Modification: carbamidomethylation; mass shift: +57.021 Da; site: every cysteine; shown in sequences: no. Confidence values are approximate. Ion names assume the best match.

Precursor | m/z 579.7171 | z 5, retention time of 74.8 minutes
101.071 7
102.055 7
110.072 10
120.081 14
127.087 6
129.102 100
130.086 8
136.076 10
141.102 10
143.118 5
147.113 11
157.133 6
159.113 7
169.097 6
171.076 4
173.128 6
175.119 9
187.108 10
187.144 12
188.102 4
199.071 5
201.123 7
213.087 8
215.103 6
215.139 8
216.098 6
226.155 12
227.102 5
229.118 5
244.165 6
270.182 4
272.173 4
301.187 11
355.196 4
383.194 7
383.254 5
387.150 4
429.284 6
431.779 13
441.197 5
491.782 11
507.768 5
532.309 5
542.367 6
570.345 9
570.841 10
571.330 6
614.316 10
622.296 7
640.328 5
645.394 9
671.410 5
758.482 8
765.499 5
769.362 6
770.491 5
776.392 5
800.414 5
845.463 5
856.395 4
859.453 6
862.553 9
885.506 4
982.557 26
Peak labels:
147.113	y1 +K
244.165	y2 +P
301.187	y3 +G
429.284	y4 +K
542.367	y5 +I
671.410	y6 +E
885.506	y8 +DV
982.557	y9 +P
491.782	y9++
614.316	b6
800.414	b8 +VS
129.102	y1-H2O
130.086	y1-NH3
226.155	y2-H2O
532.309	y10-H2O++
383.194	b4-NH3
387.150	internal GDVD
441.197	internal PDVE
640.328	internal PKVEGE
102.055	imm E
First choice: VKGDVDVSVPKVEGEM(ox)KVPDVEIKGPK
Match probability: 90%
Modified residues: oxidation on M16
Molecular formula: C127H216N32O42S
Theoretical neutral mass: 2893.5471 Da
From protein: Neuroblast differentiation-associated protein AHNAK (AHNAK, Q09666)
Species: Homo sapiens

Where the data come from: Sample origin: Homo sapiens. Conditions of this sample: material: peripheral blood mononuclear cells; treatment: inflammatory stimulation; extract: nuclear proteins; method: Q Exactive LC-MS/MS. Proteolytic enzyme: trypsin. Fragmentation was done with HCD.